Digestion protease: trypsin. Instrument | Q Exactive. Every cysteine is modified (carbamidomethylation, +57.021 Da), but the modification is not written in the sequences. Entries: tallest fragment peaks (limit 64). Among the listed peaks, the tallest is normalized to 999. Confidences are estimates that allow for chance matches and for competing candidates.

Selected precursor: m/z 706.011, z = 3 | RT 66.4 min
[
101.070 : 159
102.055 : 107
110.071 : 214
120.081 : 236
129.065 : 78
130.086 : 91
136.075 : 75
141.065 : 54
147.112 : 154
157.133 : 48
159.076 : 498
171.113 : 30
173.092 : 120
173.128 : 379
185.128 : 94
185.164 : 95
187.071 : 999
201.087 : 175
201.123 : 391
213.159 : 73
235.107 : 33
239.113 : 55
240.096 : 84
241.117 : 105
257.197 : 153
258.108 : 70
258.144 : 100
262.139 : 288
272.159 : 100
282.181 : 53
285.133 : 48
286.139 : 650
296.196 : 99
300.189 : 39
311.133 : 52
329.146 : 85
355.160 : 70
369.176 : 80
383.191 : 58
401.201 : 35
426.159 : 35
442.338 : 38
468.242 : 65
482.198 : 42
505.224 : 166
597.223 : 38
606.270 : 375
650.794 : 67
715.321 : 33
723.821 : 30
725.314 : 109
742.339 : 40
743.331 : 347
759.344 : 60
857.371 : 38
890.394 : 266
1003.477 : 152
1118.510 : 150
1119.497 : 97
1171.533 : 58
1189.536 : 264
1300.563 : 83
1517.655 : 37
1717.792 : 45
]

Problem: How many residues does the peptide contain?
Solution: Number of residues: 20.

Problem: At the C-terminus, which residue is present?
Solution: That is lysine (K).

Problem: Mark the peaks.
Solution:
147.112 → y(1)
262.139 → y(2)
505.224 → y(5)
606.270 → y(6)
743.331 → y(7)
890.394 → y(8)
1003.477 → y(9)
1118.510 → y(10)
1189.536 → y(11)
723.821 → y(13)^2
759.344 → y(14)^2
1717.792 → y(16)
187.071 → b(2)
286.139 → b(3)
130.086 → y(1)-17
725.314 → y(7)-18
1171.533 → y(11)-18
1300.563 → y(12)-17
650.794 → y(12)-17^2
715.321 → y(13)-17^2
468.242 → b(5)-18
159.076 → a(2)
258.144 → a(3)
129.065 → GA internal
157.133 → IA-28 internal
171.113 → AV internal
173.092 → AE-28 internal
173.128 → LS-28 internal
185.128 → IA internal
185.164 → VL-28 internal
201.087 → AE internal
201.123 → LS internal
213.159 → VL internal
239.113 → HT internal
240.096 → EQ-18 internal
258.108 → EQ internal
272.159 → SIA internal
282.181 → VLS-18 internal
285.133 → FH internal
300.189 → VLS internal
311.133 → AEQ-18 internal
329.146 → AEQ internal
401.201 → SIAE internal
101.070 → imm Q
102.055 → imm E
110.071 → imm H
120.081 → imm F

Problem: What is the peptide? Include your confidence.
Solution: DAVLSIAEQADLFHTGADDK
Est. probability: 0.99